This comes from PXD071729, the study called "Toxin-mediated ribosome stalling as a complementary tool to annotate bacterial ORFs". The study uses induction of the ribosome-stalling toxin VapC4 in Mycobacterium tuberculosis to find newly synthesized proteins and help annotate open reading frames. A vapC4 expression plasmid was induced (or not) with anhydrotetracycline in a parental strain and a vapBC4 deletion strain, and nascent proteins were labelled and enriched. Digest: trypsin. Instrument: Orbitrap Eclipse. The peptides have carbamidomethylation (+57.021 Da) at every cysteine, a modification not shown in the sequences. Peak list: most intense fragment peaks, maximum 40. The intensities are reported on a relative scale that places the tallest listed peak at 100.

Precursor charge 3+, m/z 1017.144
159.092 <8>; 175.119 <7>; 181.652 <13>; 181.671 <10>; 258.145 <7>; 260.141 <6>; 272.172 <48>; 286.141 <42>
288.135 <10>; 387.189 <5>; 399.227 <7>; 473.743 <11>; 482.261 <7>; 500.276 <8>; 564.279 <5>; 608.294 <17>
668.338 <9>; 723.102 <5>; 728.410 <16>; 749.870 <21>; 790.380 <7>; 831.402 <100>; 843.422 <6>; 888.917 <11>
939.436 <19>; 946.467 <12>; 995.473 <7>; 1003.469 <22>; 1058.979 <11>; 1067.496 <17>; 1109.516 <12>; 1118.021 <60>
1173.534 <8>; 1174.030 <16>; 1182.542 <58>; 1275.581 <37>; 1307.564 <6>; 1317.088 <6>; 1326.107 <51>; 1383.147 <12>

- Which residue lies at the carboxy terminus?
  Arginine, symbol R.

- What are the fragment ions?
  y1 +R = 175.119; y2 +P = 272.172; y4 +YE = 564.279; y6 +PE = 790.380; y7 +R = 946.467; y7++ = 473.743; y10++ +GPD = 608.294; y13++ +PSV = 749.870; y14++ +Y = 831.402; y15++ +D = 888.917; y16++ +T = 939.436; y17++ +Q = 1003.469; y18++ +Q = 1067.496; y19++ +T = 1118.021; y20++ +E = 1182.542; y21++ +W = 1275.581; y22++ +T = 1326.107; b3 +DGI = 286.141; b4 +I = 399.227; b5 +T = 500.276; y18-NH3++ = 1058.979; y19-NH3++ = 1109.516; y20-H2O++ = 1173.534; y20-NH3++ = 1174.030; y22-H2O++ = 1317.088; b5-H2O = 482.261; b6-H2O = 668.338; a3 = 258.145; int TW-CO = 260.141; int TW = 288.135; imm. W = 159.092

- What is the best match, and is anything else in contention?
  DGIITWETQQTDYPSVGPDRPEYEPR
Match confidence: very strong
Other possibilities: none close

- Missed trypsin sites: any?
  None present.